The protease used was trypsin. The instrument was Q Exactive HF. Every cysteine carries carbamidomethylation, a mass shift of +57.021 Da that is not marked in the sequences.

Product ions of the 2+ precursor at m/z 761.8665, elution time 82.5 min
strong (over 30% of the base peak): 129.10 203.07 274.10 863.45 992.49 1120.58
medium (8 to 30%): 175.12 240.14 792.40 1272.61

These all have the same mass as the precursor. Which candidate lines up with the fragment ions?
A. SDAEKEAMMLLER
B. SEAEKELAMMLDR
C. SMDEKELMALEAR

Pick A, SDAEKEAMMLLER.

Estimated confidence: 0.99
Identified fragments:
- y1+, 175.12
- y6+, 792.40
- y7+, 863.45
- y8+, 992.49
- y9+, 1120.58
- b2+, 203.07
- b3+, 274.10